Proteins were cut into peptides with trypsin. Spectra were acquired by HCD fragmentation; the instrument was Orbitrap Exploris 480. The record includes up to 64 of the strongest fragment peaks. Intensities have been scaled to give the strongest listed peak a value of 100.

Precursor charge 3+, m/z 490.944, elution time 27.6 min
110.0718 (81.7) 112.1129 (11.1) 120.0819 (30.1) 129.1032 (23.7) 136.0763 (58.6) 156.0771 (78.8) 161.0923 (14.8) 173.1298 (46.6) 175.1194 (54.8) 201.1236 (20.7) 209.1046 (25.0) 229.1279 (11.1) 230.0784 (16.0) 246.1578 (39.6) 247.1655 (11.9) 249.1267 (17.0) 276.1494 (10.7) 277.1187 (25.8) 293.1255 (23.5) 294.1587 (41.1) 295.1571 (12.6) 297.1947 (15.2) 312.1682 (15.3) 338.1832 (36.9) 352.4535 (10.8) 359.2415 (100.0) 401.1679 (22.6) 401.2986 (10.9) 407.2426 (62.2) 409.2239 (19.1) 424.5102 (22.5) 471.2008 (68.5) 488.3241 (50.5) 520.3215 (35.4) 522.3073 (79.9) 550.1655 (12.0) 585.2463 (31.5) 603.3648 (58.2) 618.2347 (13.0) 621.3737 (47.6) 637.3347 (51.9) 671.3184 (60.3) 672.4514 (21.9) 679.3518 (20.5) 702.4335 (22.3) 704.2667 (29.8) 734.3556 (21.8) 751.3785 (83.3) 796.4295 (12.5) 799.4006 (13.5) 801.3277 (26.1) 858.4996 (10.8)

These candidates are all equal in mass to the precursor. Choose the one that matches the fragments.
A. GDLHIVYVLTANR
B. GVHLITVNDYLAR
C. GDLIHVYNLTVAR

The peptide is GVHLITVNDYLAR (B). A count of matched b and y ions gives 1 for A, 10 for B and 2 for C.

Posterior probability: 99%
Peak assignments: 359.2415 [y3] | 751.3785 [y6] | 110.0718 [Imm-H] | 522.3073 [y4] | 407.2426 [b4] | 136.0763 [Imm-Y] | 603.3648 [b6-H2O] | 175.1194 [y1] | 637.3347 [y5] | 621.3737 [b6] | 173.1298 [int(TV-CO)] | 294.1587 [b3] | 246.1578 [y2] | 520.3215 [b5] | 129.1032 [a2] | 702.4335 [b7-H2O] | 734.3556 [y6-NH3] | 201.1236 [int(TV)] | 230.0784 [int(ND)] | 229.1279 [y2-NH3] | 276.1494 [b3-H2O]